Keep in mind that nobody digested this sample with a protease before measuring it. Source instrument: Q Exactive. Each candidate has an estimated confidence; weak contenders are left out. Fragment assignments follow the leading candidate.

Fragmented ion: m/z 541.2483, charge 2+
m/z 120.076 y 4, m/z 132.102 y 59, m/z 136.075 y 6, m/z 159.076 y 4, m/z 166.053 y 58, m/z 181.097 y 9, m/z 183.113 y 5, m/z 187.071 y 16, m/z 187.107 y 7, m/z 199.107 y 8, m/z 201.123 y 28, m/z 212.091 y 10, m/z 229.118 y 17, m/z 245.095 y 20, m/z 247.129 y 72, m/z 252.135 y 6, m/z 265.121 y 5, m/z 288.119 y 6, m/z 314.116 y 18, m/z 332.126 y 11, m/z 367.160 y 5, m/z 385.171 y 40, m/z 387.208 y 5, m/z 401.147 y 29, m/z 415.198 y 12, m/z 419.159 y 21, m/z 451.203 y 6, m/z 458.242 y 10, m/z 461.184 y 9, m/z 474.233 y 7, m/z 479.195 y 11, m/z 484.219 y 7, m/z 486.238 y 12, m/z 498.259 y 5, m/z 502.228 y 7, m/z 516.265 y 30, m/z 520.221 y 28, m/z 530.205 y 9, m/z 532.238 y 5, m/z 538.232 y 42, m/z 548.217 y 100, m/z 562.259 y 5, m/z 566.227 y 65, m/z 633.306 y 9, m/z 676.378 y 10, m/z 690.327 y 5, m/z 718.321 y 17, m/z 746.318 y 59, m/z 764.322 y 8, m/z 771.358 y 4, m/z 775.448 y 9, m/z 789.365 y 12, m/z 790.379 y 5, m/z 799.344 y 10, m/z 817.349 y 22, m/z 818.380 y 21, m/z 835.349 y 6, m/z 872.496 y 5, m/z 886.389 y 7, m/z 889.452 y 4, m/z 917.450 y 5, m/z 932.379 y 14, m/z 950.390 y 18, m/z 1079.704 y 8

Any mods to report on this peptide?
Yes: oxidation on M3.

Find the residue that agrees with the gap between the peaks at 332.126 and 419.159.
The spacing comes out at 87.033. That corresponds to serine (S), residue mass 87.032.

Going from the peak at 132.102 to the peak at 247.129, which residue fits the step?
Difference 115.027, in line with aspartate (D) (residue mass 115.027).

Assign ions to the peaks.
[(132.10, "y1 +L"), (247.13, "y2 +D"), (516.27, "y5 +PTA"), (332.13, "b3 +SPM[Oxidation]"), (419.16, "b4 +S"), (566.23, "b5 +F"), (764.32, "b7 +PT"), (950.39, "b9 +AD"), (229.12, "y2-H2O"), (498.26, "y5-H2O"), (314.12, "b3-H2O"), (401.15, "b4-H2O"), (502.23, "b5-CH4SO"), (548.22, "b5-H2O"), (746.32, "b7-H2O"), (817.35, "b8-H2O"), (886.39, "b9-CH4SO"), (932.38, "b9-H2O"), (538.23, "a5"), (532.24, "parent-H2O^2"), (159.08, "AD-CO internal"), (181.10, "PT-H2O internal"), (187.07, "AD internal"), (199.11, "PT internal"), (245.10, "PM[Oxidation] internal"), (288.12, "TAD internal"), (385.17, "PTAD internal"), (479.20, "PM[Oxidation]SF internal")]

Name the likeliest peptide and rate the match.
{"SPM[Oxidation]SFPTADL": 0.99}

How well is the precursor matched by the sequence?
Error in ppm: +2.1 (calculated m/z 541.2472).

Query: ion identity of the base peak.
m/z 548.217 is due to b5-H2O, that is, the first 5 residues (SPMSF), charge 1+ after loss of water.

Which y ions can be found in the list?
y1, y2 and y5.